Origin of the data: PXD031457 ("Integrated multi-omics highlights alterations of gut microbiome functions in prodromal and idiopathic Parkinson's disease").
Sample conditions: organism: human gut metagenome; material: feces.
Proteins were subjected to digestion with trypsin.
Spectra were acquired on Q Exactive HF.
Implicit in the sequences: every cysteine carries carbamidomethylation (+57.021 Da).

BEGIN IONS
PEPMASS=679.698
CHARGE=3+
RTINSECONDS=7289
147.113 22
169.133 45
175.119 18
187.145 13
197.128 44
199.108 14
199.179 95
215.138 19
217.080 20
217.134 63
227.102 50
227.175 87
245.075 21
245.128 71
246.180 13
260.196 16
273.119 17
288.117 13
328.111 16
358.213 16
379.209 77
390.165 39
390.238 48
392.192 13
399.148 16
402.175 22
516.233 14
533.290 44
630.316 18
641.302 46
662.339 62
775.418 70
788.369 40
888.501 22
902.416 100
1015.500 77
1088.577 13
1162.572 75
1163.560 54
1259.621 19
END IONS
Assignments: 147.11 (y(1) +K) | 246.18 (y(2) +V) | 533.29 (y(5) +SEA) | 662.34 (y(6) +E) | 775.42 (y(7) +I) | 888.50 (y(8) +L) | 1088.58 (y(10) +AE) | 227.18 (b(2) +IL) | 390.24 (b(3) +Y) | 379.21 (y(7)-H2O++) | 199.18 (a(2)) | 288.12 (int. SEA) | 390.17 (int. PEY)
ID: ILYVPEYAAELIESEAVK
Assignment confidence: 0.99
Modifications: none
Formula: C95H149N19O30
Calculated mass: 2036.0718 Da
Explained intensity: 39%
Backbone bonds with an ion: 9 of 17
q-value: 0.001
Measured neutral mass: 2036.072 Da